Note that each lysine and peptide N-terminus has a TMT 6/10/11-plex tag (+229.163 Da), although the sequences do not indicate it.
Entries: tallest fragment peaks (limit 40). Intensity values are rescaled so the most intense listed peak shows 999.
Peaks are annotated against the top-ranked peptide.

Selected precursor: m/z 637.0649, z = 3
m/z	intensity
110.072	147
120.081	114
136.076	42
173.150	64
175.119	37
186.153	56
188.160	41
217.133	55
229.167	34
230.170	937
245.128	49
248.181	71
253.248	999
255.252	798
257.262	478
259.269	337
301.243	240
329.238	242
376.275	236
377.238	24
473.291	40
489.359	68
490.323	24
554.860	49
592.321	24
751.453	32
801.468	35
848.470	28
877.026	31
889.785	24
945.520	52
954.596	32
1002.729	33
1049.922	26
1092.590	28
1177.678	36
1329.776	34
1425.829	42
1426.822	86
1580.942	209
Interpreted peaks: 376.275 (y(1) +K); 489.359 (y(2) +I); 751.453 (y(4) +DF); 554.860 (y(5)++ +K); 1580.942 (y(9)); 329.238 (b(1) +V); 801.468 (b(5)); 301.243 (a(1)); 945.520 (int PFLDKD); 120.081 (imm F); 230.170 (whole tag)
Peptide call: VPFLDKDFIK
Confidence: 0.99
Modified residues: only the fixed ones | Chemical formula: C84[13C]12H152N15[15N]3O21 | Theoretical neutral mass: 1908.1693 Da | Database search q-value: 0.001 | Neutral mass: 1908.173 Da | Order taken from the database: P2-D5, D7-F8

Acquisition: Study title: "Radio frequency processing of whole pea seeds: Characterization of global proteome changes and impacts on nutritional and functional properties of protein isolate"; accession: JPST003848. Organism of origin: Lathyrus oleraceus subsp. oleraceus. Sample conditions: material: seed protein isolate. Enzymatic digestion was performed using trypsin. The mass spectrometer was Q Exactive.